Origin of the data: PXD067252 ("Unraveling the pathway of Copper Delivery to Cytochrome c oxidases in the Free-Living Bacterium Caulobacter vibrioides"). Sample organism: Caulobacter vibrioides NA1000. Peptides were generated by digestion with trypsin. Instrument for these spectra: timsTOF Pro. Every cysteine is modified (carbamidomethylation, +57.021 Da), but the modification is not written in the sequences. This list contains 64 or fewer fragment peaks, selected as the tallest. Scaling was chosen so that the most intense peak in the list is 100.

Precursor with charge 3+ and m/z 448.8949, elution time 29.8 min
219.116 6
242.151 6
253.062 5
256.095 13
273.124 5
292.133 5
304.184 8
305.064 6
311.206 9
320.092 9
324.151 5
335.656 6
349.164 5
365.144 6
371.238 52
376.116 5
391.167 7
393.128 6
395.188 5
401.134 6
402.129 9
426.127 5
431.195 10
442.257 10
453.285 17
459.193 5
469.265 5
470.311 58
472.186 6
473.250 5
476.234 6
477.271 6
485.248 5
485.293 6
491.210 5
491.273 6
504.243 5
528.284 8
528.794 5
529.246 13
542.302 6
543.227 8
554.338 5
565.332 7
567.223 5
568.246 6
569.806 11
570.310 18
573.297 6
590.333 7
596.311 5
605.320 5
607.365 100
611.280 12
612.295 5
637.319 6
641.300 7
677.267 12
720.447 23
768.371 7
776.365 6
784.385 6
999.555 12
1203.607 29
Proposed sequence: AAGM(ox)DYLHVPVR
Conf.: 0.99
Modifications: oxidation on M4; Elemental formula: C59H93N17O17S; Monoisotopic mass: 1343.6656 Da; Taxon: Caulobacter vibrioides; Neutral mass: 1343.663 Da
Ion assignments:
m/z 607.365: y5
m/z 470.311: y4
m/z 371.238: y3
m/z 720.447: y6
m/z 453.285: y4-NH3
m/z 442.257: y7++
m/z 320.092: int. GM(ox)D
m/z 304.184: y5++
m/z 590.333: y5-NH3
m/z 637.319: y11++
m/z 573.297: y9++
m/z 605.320: y11-CH4SO++
m/z 426.127: int. M(ox)DY